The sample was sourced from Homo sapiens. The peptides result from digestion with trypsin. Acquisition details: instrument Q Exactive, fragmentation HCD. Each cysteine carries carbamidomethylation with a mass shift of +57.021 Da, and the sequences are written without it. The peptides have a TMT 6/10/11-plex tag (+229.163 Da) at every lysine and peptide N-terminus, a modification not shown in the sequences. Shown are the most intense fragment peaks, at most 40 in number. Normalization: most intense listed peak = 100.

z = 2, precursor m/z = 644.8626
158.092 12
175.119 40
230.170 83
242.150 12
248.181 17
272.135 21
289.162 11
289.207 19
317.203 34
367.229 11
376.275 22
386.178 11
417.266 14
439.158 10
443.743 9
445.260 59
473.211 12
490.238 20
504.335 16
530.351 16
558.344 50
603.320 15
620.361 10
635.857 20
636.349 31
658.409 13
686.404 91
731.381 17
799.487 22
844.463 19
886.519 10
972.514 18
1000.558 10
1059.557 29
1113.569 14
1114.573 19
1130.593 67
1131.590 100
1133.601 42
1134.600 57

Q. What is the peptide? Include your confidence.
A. SQLQISNNR 0.99

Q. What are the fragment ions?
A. 158.092 is y1-NH3, 175.119 is y1, 230.170 is tag ion, 242.150 is internal-QL, 272.135 is y2-NH3, 289.162 is y2, 289.207 is a1, 317.203 is b1, 386.178 is y3-NH3, 417.266 is a2, 445.260 is b2, 473.211 is y4-NH3, 490.238 is y4, 530.351 is a3, 558.344 is b3, 603.320 is y5, 635.857 is parent-H2O^2+, 636.349 is parent-NH3^2+, 658.409 is a4, 686.404 is b4, 731.381 is y6, 799.487 is b5, 844.463 is y7, 886.519 is b6, 972.514 is y8, 1000.558 is b7

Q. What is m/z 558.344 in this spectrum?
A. m/z: 558.344 | Ion: b3 | Description: the first 3 residues (SQL), charge 1+

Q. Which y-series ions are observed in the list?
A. y1, y2, y4, y5, y6, y7 and y8.

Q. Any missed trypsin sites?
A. The peptide contains none.